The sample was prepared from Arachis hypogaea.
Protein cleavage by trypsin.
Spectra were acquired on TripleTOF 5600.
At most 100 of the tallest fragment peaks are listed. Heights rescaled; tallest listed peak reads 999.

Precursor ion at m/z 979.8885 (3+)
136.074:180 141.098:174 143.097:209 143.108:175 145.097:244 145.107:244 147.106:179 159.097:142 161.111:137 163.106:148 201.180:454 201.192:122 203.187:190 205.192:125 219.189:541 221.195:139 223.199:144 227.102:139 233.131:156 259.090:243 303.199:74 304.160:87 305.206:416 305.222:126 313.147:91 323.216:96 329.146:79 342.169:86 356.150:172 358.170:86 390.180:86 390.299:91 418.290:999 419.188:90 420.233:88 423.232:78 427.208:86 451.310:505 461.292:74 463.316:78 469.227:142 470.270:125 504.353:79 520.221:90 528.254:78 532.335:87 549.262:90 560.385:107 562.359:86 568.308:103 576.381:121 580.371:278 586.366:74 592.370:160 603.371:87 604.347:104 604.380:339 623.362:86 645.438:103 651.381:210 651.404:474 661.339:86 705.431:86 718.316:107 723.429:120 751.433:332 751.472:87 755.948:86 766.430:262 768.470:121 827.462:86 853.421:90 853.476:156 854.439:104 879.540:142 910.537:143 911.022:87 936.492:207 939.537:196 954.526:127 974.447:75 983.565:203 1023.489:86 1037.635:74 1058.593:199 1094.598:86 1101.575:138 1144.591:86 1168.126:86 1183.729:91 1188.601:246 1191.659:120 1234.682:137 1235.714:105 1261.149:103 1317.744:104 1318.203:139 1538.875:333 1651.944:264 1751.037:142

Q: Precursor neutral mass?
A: It is 2936.644 Da, since (m/z − 1.00728) × 3 gives that value.

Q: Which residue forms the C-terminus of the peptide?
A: Residue: lysine (K).

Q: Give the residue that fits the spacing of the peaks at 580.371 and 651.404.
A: Measured gap 71.033 versus residue mass 71.037: a match to alanine (A).

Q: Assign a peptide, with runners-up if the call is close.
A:
  [iTRAQ8plex]-LWFK[iTRAQ8plex]PEELVSFTSNAEK[iTRAQ8plex] [99%]

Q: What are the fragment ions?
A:
451.310 → y1
580.371 → y2
651.404 → y3
418.290 → b1
604.380 → b2
751.433 → b3
1183.729 → b4
592.370 → b4(2+)
705.431 → b6(2+)
1538.875 → b7
1651.944 → b8
1751.037 → b9
562.359 → y2-H2O
936.492 → y6-NH3
586.366 → b2-H2O
910.537 → b10-H2O(2+)
911.022 → b10-NH3(2+)
390.299 → a1
576.381 → a2
469.227 → int PEEL

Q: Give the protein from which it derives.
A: Nucleoside diphosphate kinase (Ahy_B03g064435, A0A444ZZK7), residues 217 to 233 (shared; other genes: 2).

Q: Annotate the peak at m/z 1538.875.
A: The ion observed at m/z 1538.875 is b7. It represents the first 7 residues (LWFKPEE), charge 1+.

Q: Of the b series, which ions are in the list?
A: b1, b2, b3, b4, b6, b7, b8 and b9.